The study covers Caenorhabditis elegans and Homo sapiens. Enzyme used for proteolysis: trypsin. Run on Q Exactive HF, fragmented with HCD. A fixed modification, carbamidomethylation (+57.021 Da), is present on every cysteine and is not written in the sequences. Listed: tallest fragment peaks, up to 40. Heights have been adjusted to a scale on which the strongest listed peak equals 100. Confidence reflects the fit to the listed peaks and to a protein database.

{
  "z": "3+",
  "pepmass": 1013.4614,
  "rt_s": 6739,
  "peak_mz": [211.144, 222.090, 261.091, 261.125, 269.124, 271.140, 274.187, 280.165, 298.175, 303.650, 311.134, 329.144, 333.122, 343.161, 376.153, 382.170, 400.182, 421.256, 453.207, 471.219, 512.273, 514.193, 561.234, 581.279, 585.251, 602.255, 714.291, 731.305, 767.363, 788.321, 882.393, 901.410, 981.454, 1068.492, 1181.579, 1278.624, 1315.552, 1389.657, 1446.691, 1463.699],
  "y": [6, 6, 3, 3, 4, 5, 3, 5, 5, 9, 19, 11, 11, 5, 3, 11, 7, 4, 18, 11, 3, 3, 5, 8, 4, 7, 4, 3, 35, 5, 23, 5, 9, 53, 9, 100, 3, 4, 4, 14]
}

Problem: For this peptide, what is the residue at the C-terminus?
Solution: Arginine [R].

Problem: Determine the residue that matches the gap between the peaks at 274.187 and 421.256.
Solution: Spacing 147.069 -> phenylalanine (F), residue mass 147.068.

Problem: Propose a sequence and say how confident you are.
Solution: EAQAAMEGLNGQDLM[+15.9949]GQPISVDWCFVR
Est. probability: 0.99

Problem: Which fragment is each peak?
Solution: 211.144 is internal PI, 261.091 is internal ME, 261.125 is internal LM[+15.9949], 271.140 is internal AQA, 274.187 is y2, 280.165 is internal PIS-H2O, 298.175 is internal PIS, 311.134 is b3-H2O, 329.144 is b3, 333.122 is internal M[+15.9949]GQ, 376.153 is internal DLM[+15.9949], 382.170 is b4-H2O, 400.182 is b4, 421.256 is y3, 453.207 is b5-H2O, 471.219 is b5, 512.273 is internal PISVD, 581.279 is y4, 602.255 is b6, 731.305 is b7, 767.363 is y5, 788.321 is b8, 882.393 is y6, 901.410 is b9, 981.454 is y7, 1068.492 is y8, 1181.579 is y9, 1278.624 is y10, 1315.552 is b13, 1389.657 is y11-NH3, 1446.691 is y12-NH3, 1463.699 is y12